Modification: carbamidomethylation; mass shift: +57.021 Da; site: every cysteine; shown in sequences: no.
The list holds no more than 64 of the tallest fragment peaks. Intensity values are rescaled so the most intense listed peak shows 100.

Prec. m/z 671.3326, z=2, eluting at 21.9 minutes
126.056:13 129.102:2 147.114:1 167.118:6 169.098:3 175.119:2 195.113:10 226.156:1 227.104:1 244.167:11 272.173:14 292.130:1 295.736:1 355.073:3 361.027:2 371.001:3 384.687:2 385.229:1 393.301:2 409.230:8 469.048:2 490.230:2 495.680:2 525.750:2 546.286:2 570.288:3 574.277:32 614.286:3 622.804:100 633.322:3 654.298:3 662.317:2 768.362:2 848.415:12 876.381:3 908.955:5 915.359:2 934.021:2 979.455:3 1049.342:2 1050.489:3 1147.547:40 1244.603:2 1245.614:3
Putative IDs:
1) PPPAMSQSHHPR | almost certain
Theoretical neutral mass: 1340.6408 Da | Error: +7.3 ppm | Backbone bonds with an ion: 10 of 11 | Protein: Mitogen-activated protein kinase kinase kinase 13 (MAP3K13, O43283) | Location: 644-655 | Organism: Homo sapiens | Measured neutral mass: 1340.651 Da | Residues the ladder does not order: S6-Q7
Peak annotations: y11 2+ = 622.80, y10 = 1147.55, y10 2+ = 574.28, y2 = 272.17, y7 = 848.42, b2 = 195.11, y3 = 409.23, a2 = 167.12, y5 = 633.32, y11-NH3 2+ = 614.29, y8 = 979.46, y11 M+1 = 1245.61, internal PA = 169.10, y9 = 1050.49, y9 2+ = 525.75, y1 = 175.12, parent-H2O 2+ = 662.32, y11 = 1244.60, y8 2+ = 490.23, y4 = 546.29

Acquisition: Source species: Homo sapiens. Fragmented by HCD.